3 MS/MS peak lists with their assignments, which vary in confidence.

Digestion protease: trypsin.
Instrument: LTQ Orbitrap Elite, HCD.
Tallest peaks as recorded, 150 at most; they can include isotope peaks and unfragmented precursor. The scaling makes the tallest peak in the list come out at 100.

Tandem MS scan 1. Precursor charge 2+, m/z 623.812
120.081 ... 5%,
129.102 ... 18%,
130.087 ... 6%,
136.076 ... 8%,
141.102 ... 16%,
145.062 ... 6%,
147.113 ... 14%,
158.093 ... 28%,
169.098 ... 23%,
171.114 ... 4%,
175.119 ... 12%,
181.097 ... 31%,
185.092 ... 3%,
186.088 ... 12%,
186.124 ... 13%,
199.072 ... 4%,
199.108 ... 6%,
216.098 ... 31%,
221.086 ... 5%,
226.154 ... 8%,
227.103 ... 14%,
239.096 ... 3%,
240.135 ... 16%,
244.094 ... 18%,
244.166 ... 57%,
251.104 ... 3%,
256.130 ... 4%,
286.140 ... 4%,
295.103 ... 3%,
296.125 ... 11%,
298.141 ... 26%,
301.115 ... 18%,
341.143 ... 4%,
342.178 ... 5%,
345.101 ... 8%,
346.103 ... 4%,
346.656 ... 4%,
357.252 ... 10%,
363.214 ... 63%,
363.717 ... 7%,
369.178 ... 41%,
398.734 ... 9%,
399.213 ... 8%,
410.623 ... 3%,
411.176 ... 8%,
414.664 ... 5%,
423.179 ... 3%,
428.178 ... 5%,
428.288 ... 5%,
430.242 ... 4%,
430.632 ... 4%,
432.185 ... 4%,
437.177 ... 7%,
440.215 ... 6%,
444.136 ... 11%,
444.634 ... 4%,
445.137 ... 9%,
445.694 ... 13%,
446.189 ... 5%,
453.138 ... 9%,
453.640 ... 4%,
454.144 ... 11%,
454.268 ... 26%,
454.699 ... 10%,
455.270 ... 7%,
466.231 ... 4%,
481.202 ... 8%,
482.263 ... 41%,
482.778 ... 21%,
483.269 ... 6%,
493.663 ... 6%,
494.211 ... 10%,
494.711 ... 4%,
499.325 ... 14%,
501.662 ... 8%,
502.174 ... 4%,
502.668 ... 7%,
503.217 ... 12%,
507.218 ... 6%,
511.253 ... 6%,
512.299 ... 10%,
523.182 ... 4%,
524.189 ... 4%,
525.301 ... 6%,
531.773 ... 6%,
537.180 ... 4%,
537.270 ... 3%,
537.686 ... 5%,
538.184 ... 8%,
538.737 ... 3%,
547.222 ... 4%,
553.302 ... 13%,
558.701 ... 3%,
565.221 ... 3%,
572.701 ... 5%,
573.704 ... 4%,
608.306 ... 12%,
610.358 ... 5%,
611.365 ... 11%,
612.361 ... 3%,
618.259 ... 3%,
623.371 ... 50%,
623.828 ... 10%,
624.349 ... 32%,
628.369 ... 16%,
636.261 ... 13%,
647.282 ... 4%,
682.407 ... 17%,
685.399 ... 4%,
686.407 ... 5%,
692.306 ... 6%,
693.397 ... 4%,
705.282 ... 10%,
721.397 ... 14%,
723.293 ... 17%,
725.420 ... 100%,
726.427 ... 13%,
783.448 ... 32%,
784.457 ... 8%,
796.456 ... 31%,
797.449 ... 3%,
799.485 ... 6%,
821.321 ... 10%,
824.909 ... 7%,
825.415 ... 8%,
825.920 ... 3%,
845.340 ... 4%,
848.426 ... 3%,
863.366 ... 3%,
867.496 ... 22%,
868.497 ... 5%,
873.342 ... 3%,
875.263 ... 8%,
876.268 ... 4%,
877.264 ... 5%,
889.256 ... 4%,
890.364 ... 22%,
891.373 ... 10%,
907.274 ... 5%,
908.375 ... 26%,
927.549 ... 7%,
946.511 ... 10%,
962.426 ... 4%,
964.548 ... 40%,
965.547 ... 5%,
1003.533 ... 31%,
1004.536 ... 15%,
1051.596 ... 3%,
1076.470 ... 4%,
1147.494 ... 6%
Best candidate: (cam)-DAGYTAVISHR 0.50 or D(cam)AGYTAVISHR 0.15
Identified fragments (best match):
ion	m/z
imm. Y	136.076
a1	145.062
y1-NH3	158.093
y1	175.119
a2	216.098
b2	244.094
b3	301.115
y3	399.213
y4	512.299
b5-H2O	547.222
b5	565.221
y5	611.365
b6-H2O	618.259
b6	636.261
y6	682.407
y7	783.448
y7 isotope	784.457
b8	848.426
y8	946.511
y9	1003.533
y9 isotope	1004.536

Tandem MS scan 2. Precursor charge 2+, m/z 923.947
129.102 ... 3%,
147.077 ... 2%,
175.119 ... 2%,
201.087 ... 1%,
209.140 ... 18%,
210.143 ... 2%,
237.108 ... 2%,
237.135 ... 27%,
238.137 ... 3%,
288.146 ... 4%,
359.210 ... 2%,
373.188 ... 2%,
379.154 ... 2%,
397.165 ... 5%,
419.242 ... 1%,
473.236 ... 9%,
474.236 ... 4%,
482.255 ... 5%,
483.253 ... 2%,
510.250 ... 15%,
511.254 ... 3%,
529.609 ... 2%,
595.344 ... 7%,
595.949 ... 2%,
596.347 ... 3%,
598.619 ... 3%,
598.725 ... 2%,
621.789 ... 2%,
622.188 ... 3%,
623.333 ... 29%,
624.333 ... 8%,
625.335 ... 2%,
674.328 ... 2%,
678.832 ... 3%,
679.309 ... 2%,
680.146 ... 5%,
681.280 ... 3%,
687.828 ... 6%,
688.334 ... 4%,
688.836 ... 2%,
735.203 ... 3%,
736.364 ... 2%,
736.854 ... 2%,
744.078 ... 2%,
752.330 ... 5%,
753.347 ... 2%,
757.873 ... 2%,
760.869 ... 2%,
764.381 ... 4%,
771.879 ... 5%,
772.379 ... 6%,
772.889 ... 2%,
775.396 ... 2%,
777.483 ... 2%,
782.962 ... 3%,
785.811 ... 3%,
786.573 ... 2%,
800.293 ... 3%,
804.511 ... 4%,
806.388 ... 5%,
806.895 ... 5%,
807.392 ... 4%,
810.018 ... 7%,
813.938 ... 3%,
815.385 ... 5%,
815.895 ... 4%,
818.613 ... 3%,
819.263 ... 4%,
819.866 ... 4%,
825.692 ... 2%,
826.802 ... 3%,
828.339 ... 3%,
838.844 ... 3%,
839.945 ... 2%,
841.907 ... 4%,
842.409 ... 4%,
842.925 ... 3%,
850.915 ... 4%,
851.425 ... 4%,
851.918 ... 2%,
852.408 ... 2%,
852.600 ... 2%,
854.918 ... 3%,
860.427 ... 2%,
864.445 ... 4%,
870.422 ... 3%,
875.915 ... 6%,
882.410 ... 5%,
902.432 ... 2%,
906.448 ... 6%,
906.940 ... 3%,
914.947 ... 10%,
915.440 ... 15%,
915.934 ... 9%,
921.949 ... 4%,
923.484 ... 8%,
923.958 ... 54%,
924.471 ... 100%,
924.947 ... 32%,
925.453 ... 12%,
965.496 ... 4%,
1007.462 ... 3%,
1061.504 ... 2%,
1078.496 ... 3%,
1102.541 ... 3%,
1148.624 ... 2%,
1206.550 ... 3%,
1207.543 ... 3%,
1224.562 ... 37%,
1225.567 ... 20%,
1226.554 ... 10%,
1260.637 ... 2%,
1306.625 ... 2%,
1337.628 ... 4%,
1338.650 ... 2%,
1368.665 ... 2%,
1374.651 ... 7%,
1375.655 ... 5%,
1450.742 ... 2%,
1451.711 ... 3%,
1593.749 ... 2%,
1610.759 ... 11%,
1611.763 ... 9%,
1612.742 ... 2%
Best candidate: HVC(cam)LIPSSAHGTNPASAQ 0.99
Theoretical neutral mass: 1845.8792 Da
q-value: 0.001
Residues whose order the peaks leave open: H1-V2, P6-A9, G11-T12
Identified fragments:
ion	m/z
y1	147.077
y2-NH3	201.087
a2	209.140
a2 isotope	210.143
b2	237.135
b2 isotope	238.137
VC(cam)L internal	373.188
b3-H2O	379.154
b3	397.165
y5	473.236
y5 isotope	474.236
a4	482.255
b4	510.250
b4 isotope	511.254
a5	595.344
a5 isotope	596.347
b5	623.333
b5 isotope	624.333
b5 2nd isotope	625.335
b13-H2O 2+	678.832
b13-NH3 2+	679.309
b13 2+	687.828
b13 2+ isotope	688.334
b13 2+ 2nd isotope	688.836
b14 2+	736.364
b15 2+	771.879
b15 2+ isotope	772.379
b16-H2O 2+	806.388
b16-H2O 2+ isotope	806.895
b16-H2O 2+ 2nd isotope	807.392
b16 2+	815.385
b17-H2O 2+	841.907
b17-NH3 2+	842.409
b17 2+	850.915
y9	882.410
precursor-H2O 2+	914.947
precursor-NH3 2+	915.440
precursor-NH3 2+ isotope	915.934
b9	965.496
b10	1102.541
y13-H2O	1206.550
y13-NH3	1207.543
y13	1224.562
y13 isotope	1225.567
b12	1260.637
y14	1337.628
b13	1374.651
b13 isotope	1375.655
y15	1450.742
y16-NH3	1593.749
y16	1610.759
y16 isotope	1611.763
b16-NH3	1612.742

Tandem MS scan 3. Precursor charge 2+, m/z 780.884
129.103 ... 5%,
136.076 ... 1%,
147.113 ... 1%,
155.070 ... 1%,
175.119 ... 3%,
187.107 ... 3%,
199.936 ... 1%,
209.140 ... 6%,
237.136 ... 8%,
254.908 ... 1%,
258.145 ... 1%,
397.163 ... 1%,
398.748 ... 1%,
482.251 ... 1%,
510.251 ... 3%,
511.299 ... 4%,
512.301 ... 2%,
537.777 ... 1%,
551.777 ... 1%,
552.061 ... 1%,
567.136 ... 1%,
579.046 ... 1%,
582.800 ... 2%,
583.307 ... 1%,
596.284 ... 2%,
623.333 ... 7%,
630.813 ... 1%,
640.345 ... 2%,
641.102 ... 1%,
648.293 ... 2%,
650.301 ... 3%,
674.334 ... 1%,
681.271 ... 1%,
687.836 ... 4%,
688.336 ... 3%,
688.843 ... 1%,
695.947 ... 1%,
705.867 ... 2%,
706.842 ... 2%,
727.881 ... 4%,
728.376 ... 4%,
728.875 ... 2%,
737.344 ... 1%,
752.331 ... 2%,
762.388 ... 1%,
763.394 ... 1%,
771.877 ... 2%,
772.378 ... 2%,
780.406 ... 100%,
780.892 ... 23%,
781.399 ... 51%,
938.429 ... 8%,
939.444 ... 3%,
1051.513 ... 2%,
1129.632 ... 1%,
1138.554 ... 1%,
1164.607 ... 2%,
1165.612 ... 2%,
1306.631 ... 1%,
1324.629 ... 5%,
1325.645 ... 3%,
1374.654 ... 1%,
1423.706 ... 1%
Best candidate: HVC(cam)LIPSSAHGTNPA 0.99
Theoretical neutral mass: 1559.7515 Da
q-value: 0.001
Residues whose order the peaks leave open: P6-A9, G11-T12, P14-A15
Identified fragments:
ion	m/z
y2	187.107
a2	209.140
b2	237.136
b3	397.163
b4	510.251
b10 2+	551.777
y12 2+	582.800
y12 2+ isotope	583.307
y6	596.284
b5	623.333
b12 2+	630.813
y7-NH3	650.301
b13 2+	687.836
b13 2+ isotope	688.336
b13 2+ 2nd isotope	688.843
precursor-H2O 2+	771.877
precursor-NH3 2+	772.378
y10	938.429
y11	1051.513
y12	1164.607
y12 isotope	1165.612
y13-H2O	1306.631
y13	1324.629
b13	1374.654
y14	1423.706